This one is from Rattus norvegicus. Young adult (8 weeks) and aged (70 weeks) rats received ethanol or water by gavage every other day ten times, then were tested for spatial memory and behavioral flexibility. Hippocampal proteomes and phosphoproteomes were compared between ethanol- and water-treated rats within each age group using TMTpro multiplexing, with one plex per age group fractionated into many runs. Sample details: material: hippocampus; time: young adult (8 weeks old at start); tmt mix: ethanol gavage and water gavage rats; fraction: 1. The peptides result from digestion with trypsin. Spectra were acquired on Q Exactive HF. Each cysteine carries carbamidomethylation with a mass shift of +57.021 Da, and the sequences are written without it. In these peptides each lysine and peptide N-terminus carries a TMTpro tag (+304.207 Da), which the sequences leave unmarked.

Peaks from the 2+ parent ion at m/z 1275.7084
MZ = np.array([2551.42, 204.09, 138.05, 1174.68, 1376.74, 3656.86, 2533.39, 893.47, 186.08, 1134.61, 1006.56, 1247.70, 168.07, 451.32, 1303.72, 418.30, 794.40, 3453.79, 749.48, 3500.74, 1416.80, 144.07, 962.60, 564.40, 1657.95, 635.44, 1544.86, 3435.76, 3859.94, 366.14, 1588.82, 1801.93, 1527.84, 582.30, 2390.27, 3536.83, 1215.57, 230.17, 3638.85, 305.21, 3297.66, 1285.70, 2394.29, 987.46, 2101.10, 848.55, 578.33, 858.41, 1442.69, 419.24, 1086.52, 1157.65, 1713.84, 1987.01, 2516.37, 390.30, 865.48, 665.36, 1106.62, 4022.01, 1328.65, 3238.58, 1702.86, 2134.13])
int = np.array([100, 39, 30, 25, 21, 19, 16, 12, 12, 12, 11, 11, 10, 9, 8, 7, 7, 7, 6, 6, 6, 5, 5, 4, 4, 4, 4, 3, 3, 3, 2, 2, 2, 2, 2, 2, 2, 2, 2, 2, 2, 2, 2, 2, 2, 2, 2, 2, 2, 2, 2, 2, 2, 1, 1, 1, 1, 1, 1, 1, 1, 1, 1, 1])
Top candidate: ICSEVLQLEPDNVNALK
Probability: 99%
PTMs: only the fixed ones; Molecular formula: C99[13C]14H190N24[15N]4O35S; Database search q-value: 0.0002; Precursor neutral mass: 2549.402 Da
Assignments:
| m/z | ion |
|---|---|
| 305.21 | whole tag |
| 390.30 | a1 |
| 418.30 | b1 |
| 451.32 | y1 |
| 564.40 | y2 |
| 578.33 | b2 |
| 635.44 | y3 |
| 665.36 | b3 |
| 749.48 | y4 |
| 794.40 | b4 |
| 848.55 | y5 |
| 865.48 | a5 |
| 893.47 | b5 |
| 962.60 | y6 |
| 1006.56 | b6 |
| 1106.62 | a7 |
| 1134.61 | b7 |
| 1157.65 | y8-17 |
| 1174.68 | y8 |
| 1247.70 | b8 |
| 1285.70 | y9-18 |
| 1303.72 | y9 |
| 1376.74 | b9 |
| 1416.80 | y10 |
| 1527.84 | y11-17 |
| 1544.86 | y11 |
| 1588.82 | b11 |
| 1657.95 | y12 |
| 1702.86 | b12 |
| 1801.93 | b13 |
| 1987.01 | b15 |